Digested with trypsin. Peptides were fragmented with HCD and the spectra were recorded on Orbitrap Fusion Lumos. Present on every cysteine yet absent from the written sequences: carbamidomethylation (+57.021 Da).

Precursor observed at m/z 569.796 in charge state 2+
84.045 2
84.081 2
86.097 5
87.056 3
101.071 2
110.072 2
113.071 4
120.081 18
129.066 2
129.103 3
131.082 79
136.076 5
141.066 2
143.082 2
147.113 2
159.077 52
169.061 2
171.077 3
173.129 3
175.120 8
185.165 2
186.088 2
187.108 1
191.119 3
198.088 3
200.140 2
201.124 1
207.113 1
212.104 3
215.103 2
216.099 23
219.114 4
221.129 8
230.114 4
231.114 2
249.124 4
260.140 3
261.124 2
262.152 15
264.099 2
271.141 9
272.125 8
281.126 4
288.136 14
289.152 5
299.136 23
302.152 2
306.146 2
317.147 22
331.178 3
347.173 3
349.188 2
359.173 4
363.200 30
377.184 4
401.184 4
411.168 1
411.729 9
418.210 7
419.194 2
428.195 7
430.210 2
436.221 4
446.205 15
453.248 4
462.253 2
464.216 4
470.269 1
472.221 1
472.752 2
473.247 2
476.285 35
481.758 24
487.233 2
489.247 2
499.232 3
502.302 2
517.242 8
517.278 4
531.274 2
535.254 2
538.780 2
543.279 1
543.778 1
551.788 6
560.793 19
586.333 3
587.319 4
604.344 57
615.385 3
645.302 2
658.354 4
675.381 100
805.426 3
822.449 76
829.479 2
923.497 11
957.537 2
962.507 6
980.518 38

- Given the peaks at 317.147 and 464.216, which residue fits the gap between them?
  The observed gap, 147.069, agrees with the residue mass of phenylalanine (F), 147.068.

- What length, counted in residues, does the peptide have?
  The peptide is 11 residues long.

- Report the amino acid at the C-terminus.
  R (arginine).

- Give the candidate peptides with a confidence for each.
    SAGTFAQLTSR (very strong, 99%)

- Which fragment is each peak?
  y1 at 175.120, y2 at 262.152, y3 at 363.200, y4 at 476.285, y5 at 604.344, y6 at 675.381, y7 at 822.449, y7(2+) at 411.729, y8 at 923.497, y8(2+) at 462.253, y9 at 980.518, b2 at 159.077, b3 at 216.099, b4 at 317.147, b5 at 464.216, b6 at 535.254, y5-18 at 586.333, y5-17 at 587.319, y6-17 at 658.354, y7-17 at 805.426, y8-18(2+) at 453.248, y9-18 at 962.507, y9-18(2+) at 481.758, y10-18(2+) at 517.278, b2-18 at 141.066, b3-18 at 198.088, b4-18 at 299.136, b5-18 at 446.205, b6-18 at 517.242, b7-18 at 645.302, a2 at 131.082, a4 at 289.152, a5 at 436.221, precursor-18(2+) at 560.793, int(AG) at 129.066, int(FA-28) at 191.119, int(AGT-18) at 212.104, int(FA) at 219.114, int(TF-28) at 221.129, int(AGT) at 230.114, int(TF-18) at 231.114, int(TF) at 249.124, int(GTF-18) at 288.136, int(GTF) at 306.146, int(FAQ) at 347.173, int(AGTF) at 377.184, imm(Q-17) at 84.045, imm(L/I) at 86.097, imm(Q) at 101.071, imm(F) at 120.081

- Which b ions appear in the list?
  b2, b3, b4, b5 and b6.

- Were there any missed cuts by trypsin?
  None.

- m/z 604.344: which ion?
  mz=604.344; ion=y5; description=the last 5 residues (QLTSR), charge 1+